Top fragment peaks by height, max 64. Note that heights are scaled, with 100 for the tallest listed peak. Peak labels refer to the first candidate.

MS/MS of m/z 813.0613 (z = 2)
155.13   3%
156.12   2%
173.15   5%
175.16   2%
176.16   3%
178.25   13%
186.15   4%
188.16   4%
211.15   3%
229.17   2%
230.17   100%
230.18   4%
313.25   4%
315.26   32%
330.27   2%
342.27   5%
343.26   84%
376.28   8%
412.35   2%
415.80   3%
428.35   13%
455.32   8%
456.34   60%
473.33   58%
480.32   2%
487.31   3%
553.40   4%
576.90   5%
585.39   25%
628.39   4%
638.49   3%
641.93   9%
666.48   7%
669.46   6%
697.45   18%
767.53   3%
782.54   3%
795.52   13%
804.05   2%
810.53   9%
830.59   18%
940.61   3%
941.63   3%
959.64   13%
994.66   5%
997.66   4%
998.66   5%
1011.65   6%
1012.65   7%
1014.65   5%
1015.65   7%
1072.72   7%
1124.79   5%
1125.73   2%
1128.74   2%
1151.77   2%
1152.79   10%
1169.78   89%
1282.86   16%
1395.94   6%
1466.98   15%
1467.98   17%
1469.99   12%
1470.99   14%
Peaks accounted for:
* 211.15 = LP internal
* 230.17 = cleaved tag
* 315.26 = a1
* 343.26 = b1
* 376.28 = y1
* 428.35 = a2
* 455.32 = y2-H2O
* 456.34 = b2
* 473.33 = y2
* 480.32 = y4(2+)
* 487.31 = EK[+229.1629] internal
* 553.40 = b3
* 576.90 = b6(2+)
* 585.39 = y6(2+)
* 638.49 = a4
* 641.93 = y7(2+)
* 666.48 = b4
* 697.45 = PIEK[+229.1629] internal
* 767.53 = a5
* 795.52 = b5
* 804.05 = p-H2O(2+)
* 830.59 = y3
* 941.63 = y4-H2O
* 959.64 = y4
* 1072.72 = y5
* 1124.79 = a6
* 1151.77 = y6-H2O
* 1152.79 = b6
* 1169.78 = y6
* 1282.86 = y7
Proposed sequence: [+229.1629]-LLPIEK[+229.1629]PK[+229.1629], 99%
Modified residues: a TMT 6/10/11-plex tag on the N-terminus, a TMT 6/10/11-plex tag on K6 and a TMT 6/10/11-plex tag on K8; Theoretical neutral mass: 1624.0896 Da; Error: +11.3 ppm; Share of listed intensity explained: 77%; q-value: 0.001; Precursor neutral mass: 1624.108 Da

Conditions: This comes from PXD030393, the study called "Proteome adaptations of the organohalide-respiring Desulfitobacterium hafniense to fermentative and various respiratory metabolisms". Sample source (organism): Desulfitobacterium hafniense DCB-2. Sample details: strain: DCB-2; material: cells; extract: OFF-Gel peptide fraction; fraction: 11. The digestion used trypsin. How were the spectra acquired? On Orbitrap Fusion Lumos, using HCD.